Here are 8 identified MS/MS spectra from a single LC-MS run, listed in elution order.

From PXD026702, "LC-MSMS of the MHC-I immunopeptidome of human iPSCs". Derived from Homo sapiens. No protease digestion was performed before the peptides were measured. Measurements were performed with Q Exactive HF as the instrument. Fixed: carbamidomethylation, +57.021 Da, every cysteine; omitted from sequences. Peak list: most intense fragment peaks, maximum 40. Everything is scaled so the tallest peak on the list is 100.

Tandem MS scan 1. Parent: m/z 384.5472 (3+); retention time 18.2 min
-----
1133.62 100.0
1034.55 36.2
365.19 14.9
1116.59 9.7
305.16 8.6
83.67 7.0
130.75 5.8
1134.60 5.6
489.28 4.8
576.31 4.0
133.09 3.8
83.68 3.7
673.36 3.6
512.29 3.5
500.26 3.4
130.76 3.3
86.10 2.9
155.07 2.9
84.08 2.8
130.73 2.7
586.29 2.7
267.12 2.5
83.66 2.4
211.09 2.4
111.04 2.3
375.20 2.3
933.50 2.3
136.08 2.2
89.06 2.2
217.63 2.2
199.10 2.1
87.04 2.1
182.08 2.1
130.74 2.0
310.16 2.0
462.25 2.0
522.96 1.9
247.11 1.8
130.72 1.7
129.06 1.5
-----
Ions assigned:
m/z 489.28: y4+
m/z 576.31: y5+ +S
m/z 673.36: y6+ +P
m/z 512.29: y9++ +PRP
m/z 933.50: b8+
m/z 1034.55: b9+ +T
m/z 365.19: b3-NH3+
m/z 462.25: b4-NH3+
Best match: QPRPPSNRTV - confident, 99%
Bonds covered: 6 of 9
Source protein: Transcription intermediary factor 1-alpha (TRIM24, O15164)
Species: Homo sapiens

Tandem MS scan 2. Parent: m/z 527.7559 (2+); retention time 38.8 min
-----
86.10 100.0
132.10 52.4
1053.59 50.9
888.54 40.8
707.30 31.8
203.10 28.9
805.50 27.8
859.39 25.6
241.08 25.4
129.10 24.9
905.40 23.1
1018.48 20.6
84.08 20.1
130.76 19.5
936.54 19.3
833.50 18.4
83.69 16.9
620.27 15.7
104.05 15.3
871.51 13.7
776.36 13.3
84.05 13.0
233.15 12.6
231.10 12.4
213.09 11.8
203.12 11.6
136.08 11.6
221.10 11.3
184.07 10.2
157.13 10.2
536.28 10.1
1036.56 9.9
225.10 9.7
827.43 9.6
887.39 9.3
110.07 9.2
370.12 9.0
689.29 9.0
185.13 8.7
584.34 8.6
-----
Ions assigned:
m/z 132.10: y1+ +L
m/z 233.15: y2+ +T
m/z 536.28: y5-H2O+
m/z 241.08: b2-H2O+
m/z 370.12: b3-H2O+
m/z 620.27: b5-H2O+
m/z 707.30: b6-H2O+
m/z 905.40: b8-H2O+
m/z 231.10: a2+
m/z 84.05: imm(E-H2O)
m/z 86.10: imm(L/I)
m/z 110.07: imm(H)
Best match: EEEIHSPTL - probable, 90%
Bonds covered: 2 of 8
Source protein: Protein lin-28 homolog A (LIN28A, Q9H9Z2)
Species: Homo sapiens

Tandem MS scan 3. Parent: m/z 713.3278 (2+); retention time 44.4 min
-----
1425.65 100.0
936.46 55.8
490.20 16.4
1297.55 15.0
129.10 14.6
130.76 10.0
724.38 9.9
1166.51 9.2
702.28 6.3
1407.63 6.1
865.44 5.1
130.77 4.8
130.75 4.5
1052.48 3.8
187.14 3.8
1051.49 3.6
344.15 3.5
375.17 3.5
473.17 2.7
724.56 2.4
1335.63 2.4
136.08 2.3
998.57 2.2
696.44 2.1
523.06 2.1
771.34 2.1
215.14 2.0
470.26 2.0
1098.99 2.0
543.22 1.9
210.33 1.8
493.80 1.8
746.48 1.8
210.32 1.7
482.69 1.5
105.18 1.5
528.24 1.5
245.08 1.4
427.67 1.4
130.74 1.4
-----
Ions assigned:
m/z 724.38: y5+
m/z 936.46: y7+ +PD
m/z 1051.49: y8+ +D
m/z 1166.51: y9+ +D
m/z 1297.55: y10+ +M
m/z 375.17: b3+ +KMD
m/z 490.20: b4+ +D
m/z 702.28: b6+ +PD
m/z 473.17: b4-NH3+
m/z 1425.65: precursor+
m/z 136.08: imm(Y)
Best match: KMDDPDYWRTV - confident, 99%
Bonds covered: 5 of 10
Source protein: Ribosome biogenesis protein BOP1 (BOP1, Q14137)
Species: Homo sapiens

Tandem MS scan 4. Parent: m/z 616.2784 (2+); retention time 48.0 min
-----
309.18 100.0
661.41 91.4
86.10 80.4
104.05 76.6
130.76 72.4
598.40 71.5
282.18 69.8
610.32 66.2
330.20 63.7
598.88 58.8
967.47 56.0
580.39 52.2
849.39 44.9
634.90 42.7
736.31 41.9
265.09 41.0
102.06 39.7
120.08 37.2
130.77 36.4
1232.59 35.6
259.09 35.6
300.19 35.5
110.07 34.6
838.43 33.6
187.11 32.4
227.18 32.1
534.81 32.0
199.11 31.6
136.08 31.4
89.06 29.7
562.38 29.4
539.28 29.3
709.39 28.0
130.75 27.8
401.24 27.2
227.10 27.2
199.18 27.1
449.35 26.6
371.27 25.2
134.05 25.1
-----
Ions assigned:
m/z 134.05: y1+ +D
m/z 265.09: y2+ +M
m/z 227.10: b2+ +PE
m/z 539.28: b5+ +IAQ
m/z 610.32: b6+ +A
m/z 709.39: b7+ +V
m/z 838.43: b8+ +E
m/z 967.47: b9+ +E
m/z 199.11: a2+
m/z 86.10: imm(L/I)
m/z 102.06: imm(E)
m/z 104.05: imm(M)
Best match: PEIAQAVEEMD - confident, 99%
Bonds covered: 7 of 10
Source protein: ATP-dependent RNA helicase DDX1 (DDX1, Q92499)
Species: Homo sapiens

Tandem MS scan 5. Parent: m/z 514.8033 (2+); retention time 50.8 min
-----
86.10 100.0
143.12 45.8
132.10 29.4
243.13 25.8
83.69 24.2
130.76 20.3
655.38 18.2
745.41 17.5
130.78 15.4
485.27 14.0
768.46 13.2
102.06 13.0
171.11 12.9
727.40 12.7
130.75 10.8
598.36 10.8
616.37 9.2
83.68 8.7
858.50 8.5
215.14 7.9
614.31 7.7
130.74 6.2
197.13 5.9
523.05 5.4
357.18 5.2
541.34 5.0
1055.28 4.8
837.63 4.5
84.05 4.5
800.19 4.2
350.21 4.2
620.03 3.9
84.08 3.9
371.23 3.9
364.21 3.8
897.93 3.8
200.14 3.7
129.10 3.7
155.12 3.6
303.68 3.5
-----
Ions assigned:
m/z 132.10: y1+ +L
m/z 616.37: y5+
m/z 745.41: y6+ +E
m/z 858.50: y7+ +I
m/z 171.11: b2+ +GL
m/z 541.34: b5+ +IEK
m/z 655.38: b6+ +N
m/z 768.46: b7+ +I
m/z 243.13: y2-H2O+
m/z 598.36: y5-H2O+
m/z 727.40: y6-H2O+
m/z 364.21: y6-H2O++
m/z 143.12: a2+
m/z 357.18: NIE internal
m/z 371.23: IEK internal
m/z 485.27: IEKN internal
m/z 84.05: imm(E-H2O)
m/z 84.08: imm(K-NH3)
m/z 86.10: imm(L/I)
m/z 102.06: imm(E)
Best match: GLIEKNIEL - confident, 99%
Bonds covered: 7 of 8
Source protein: DNA (cytosine-5)-methyltransferase 1 (DNMT1, P26358)
Species: Homo sapiens

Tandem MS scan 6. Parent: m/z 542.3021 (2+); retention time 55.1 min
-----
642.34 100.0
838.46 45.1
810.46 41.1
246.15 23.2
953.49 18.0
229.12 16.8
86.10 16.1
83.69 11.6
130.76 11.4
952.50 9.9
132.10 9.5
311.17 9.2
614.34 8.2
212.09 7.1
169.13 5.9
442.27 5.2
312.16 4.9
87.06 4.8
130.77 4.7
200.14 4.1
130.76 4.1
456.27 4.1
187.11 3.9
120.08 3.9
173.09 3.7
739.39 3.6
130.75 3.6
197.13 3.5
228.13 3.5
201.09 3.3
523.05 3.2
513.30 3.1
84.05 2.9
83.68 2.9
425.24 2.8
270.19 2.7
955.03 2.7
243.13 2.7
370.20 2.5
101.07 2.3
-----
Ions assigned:
m/z 132.10: y1+ +L
m/z 246.15: y2+ +N
m/z 442.27: y4+ +PV
m/z 270.19: b2+ +RL
m/z 456.27: b3+ +W
m/z 513.30: b4+ +G
m/z 642.34: b5+ +E
m/z 739.39: b6+ +P
m/z 370.20: b6++
m/z 838.46: b7+ +V
m/z 952.50: b8+ +N
m/z 228.13: y2-H2O+
m/z 229.12: y2-NH3+
m/z 425.24: y4-NH3+
m/z 614.34: a5+
m/z 810.46: a7+
m/z 169.13: PV-CO internal
m/z 197.13: PV internal
m/z 311.17: PVN internal
m/z 84.05: imm(E-H2O)
m/z 86.10: imm(L/I)
m/z 87.06: imm(N)
Best match: RLWGEPVNL - confident, 99%
Bonds covered: 7 of 8

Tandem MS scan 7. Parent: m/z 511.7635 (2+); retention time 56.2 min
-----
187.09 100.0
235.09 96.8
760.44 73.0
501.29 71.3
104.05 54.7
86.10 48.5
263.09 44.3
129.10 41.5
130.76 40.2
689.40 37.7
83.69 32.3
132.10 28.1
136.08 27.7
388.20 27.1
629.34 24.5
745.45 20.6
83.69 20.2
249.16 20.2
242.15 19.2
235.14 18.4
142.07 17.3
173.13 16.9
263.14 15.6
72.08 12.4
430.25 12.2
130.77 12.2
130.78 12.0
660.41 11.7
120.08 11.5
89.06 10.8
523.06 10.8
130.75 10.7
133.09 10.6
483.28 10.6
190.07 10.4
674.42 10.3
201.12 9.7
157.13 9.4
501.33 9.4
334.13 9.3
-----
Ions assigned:
m/z 132.10: y1+ +L
m/z 689.40: y6+
m/z 760.44: y7+ +A
m/z 263.09: b2+ +MM
m/z 334.13: b3+ +A
m/z 242.15: y2-H2O+
m/z 235.09: a2+
m/z 388.20: AGMK internal
m/z 430.25: GMKI internal
m/z 501.29: MKIQ internal
m/z 86.10: imm(L/I)
m/z 104.05: imm(M)
Best match: MMAGMKIQL - confident, 99%
Bonds covered: 3 of 8
Source protein: Neurotensin/neuromedin N (NTS, P30990)
Species: Homo sapiens

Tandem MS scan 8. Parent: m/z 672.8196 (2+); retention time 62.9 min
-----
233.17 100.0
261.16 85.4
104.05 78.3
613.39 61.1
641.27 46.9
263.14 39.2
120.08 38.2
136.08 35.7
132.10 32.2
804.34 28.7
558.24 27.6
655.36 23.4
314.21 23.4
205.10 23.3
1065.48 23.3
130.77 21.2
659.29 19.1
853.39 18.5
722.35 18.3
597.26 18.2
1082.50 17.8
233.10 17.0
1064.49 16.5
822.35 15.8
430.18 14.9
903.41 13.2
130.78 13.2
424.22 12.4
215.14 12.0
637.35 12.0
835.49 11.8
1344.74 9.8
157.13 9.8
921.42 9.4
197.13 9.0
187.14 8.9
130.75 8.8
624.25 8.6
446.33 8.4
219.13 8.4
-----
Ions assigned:
m/z 132.10: y1+ +L
m/z 263.14: y2+ +M
m/z 921.42: y8+
m/z 261.16: b2+ +FI
m/z 424.22: b3+ +Y
m/z 722.35: b6+ +PSN
m/z 853.39: b7+ +M
m/z 1082.50: b9+ +QT
m/z 903.41: y8-H2O+
m/z 1064.49: b9-H2O+
m/z 233.17: a2+
m/z 205.10: TM-CO internal
m/z 233.10: TM internal
m/z 430.18: PSNM internal
m/z 558.24: PSNMQ internal
m/z 659.29: PSNMQT internal
m/z 104.05: imm(M)
m/z 120.08: imm(F)
m/z 136.08: imm(Y)
Best match: FIYPSNMQTML - confident, 99%
Bonds covered: 6 of 10
Source protein: FMR1-interacting protein NUFIP2 (NUFIP2, Q7Z417)
Species: Homo sapiens